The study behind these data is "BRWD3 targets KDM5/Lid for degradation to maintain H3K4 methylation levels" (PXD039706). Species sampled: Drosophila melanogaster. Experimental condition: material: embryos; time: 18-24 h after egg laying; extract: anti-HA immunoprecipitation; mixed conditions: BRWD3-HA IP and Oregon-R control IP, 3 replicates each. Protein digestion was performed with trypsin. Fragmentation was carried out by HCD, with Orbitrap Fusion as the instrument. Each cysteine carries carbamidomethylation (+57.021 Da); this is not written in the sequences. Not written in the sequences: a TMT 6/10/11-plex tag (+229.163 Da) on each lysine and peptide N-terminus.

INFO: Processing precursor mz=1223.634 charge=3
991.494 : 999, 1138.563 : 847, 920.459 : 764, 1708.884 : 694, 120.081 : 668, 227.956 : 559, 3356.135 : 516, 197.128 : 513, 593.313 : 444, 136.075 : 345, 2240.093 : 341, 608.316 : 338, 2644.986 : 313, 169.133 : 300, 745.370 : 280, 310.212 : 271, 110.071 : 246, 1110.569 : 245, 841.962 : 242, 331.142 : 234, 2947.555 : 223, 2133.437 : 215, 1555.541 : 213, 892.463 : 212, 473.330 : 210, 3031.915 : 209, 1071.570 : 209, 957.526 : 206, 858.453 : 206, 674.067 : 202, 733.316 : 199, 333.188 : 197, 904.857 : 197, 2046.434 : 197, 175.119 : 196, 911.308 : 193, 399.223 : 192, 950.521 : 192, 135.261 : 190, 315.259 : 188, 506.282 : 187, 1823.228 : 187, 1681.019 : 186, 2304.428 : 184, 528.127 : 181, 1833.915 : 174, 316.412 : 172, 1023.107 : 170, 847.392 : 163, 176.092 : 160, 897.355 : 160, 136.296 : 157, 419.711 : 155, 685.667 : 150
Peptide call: EFSPTEAFPVLLGDIDPAGNLNANVIHQFSAR (90%)
Modified residues: only the fixed ones
Molecular formula: C163[13C]4H255N42[15N]O50
Calculated monoisotopic mass: 3667.8838 Da
Share of listed intensity explained: 53%
Protein match: Mitochondrial import receptor subunit TOM40 homolog 1 (Tom40, Q9U4L6)
Stretches of unproven order: E1-F2, P4-E6, P9-D16, P17-A23, Q28-F29, S30-A31
Peak assignments: imm H (110.071), imm F (120.081), internal PV-CO (169.133), y(1) (175.119), internal PV (197.128), internal PVL (310.212), y(3) (333.188), internal LLGD (399.223), b(2) (506.282), b(3) (593.313), y(5) (608.316), y(6) (745.370), y(7) (858.453), a(6) (892.463), b(6) (920.459), y(8) (957.526), b(7) (991.494), y(9) (1071.570), a(8) (1110.569), b(8) (1138.563), y(16) (1708.884)